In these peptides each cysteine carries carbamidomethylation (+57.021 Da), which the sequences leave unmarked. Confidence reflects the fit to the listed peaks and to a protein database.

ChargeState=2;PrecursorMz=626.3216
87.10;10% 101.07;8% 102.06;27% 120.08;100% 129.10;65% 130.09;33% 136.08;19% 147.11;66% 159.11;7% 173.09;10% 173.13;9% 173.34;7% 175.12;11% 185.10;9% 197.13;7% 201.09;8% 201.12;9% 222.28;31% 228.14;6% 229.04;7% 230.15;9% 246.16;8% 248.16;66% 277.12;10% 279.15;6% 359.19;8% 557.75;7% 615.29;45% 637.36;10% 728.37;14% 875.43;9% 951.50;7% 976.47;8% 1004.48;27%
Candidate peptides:
#1 [Formyl]-RAPFDLFETK, probability 0.85
PTMs: formylation on the N-terminus | Theoretical neutral mass: 1250.6295 Da | Matched intensity: 73% | Backbone bonds with an ion: 6 of 9 | Species: Sordaria macrospora | Neutral mass: 1250.629 Da
Ion assignments:
- imm F, 120.08
- y2, 248.16
- y1, 147.11
- y1-H2O, 129.10
- b5, 615.29
- y1-NH3, 130.09
- imm E, 102.06
- b8, 1004.48
- b6, 728.37
- y5, 637.36
- internal-FE, 277.12
- b1, 185.10
- b7, 875.43
- y2-H2O, 230.15
- y3-H2O, 359.19

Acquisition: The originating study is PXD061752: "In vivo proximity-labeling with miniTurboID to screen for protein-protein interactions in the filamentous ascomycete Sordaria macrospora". The biological source of the sample is Sordaria macrospora. Conditions of this sample: material: mycelium, biotin affinity-enriched proteins; medium: Biomalt maize medium. Enzyme used for proteolysis: trypsin. The peptides were measured on Q Exactive HF. These are deconvoluted peaks, so an ion of higher charge, the precursor included, can appear at its 1+ m/z.